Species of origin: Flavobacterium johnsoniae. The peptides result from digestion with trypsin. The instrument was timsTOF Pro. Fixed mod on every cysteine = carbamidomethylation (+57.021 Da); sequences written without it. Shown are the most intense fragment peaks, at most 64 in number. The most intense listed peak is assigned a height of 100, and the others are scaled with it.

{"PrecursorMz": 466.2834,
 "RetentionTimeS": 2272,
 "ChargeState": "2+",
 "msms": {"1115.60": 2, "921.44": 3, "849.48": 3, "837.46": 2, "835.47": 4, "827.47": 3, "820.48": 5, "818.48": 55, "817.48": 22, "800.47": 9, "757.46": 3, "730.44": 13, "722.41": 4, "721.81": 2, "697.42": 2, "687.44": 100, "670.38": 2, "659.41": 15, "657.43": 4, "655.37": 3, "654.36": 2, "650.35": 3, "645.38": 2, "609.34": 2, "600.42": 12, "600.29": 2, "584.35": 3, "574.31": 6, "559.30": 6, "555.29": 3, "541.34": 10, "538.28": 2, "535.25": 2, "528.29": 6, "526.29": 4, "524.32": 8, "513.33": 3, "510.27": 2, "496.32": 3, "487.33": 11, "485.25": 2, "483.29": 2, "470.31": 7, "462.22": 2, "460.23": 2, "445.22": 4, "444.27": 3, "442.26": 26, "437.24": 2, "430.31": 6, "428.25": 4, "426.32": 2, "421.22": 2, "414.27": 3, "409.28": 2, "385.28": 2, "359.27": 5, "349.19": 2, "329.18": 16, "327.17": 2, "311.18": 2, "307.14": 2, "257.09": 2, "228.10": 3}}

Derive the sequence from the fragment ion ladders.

Charge 2+ and m/z 466.2834 put the neutral mass of the precursor at 930.552 Da.

Series: y; read from: C-terminus; start: water plus a proton (19.018):
y(n) 359.27: +340.25 = a gap, left open
y(n) 487.33: +128.06 = Q
y(n) 600.42: +113.09 = L/I
y(n) 687.44: +87.02 = S
y(n) 818.48: +131.04 = M
Subtract the last y ion from the whole peptide (MH+): 113.08 = L/I

The steps fix LMSLQ{340.25}, where a mass stands for residues that they leave open. L = Leu or Ile.

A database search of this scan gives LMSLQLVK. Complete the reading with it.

LVK weighs 340.247, for the gap of 340.25.
Peptide mass: 930.557 Da (calculated).

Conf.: 99%
Matched peaks: 359.27 is y3 | 487.33 is y4 | 600.42 is y5 | 687.44 is y6 | 818.48 is y7 | 800.47 is y7-H2O | 555.29 is b5-H2O | 329.18 is SLQ internal | 460.23 is MSLQ internal